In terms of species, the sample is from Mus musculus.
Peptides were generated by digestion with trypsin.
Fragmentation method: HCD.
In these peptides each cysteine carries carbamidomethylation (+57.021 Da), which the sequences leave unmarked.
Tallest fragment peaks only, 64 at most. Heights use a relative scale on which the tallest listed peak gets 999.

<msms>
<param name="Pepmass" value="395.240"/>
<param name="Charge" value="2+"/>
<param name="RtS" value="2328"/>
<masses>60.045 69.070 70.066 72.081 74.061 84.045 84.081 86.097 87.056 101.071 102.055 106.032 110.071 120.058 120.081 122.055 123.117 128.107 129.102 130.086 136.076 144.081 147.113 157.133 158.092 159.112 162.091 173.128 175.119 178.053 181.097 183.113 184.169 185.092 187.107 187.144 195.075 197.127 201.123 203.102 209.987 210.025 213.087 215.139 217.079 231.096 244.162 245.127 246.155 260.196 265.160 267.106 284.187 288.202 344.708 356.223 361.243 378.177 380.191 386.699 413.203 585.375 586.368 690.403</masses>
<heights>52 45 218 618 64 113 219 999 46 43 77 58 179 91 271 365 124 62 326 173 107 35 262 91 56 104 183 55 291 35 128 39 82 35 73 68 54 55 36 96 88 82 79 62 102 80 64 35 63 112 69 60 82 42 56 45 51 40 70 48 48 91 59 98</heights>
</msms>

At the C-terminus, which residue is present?
K (lysine).

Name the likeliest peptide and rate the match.
VSELTLK
ID confidence: 0.95
Other possibilities: nothing close

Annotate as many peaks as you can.
147.113 is y1; 260.196 is y2; 361.243 is y3; 690.403 is y6; 187.107 is b2; 129.102 is y1-H2O; 130.086 is y1-NH3; 159.112 is a2; 60.045 is imm S; 72.081 is imm V; 74.061 is imm T; 84.045 is imm E-H2O; 84.081 is imm K-NH3; 86.097 is imm L/I; 102.055 is imm E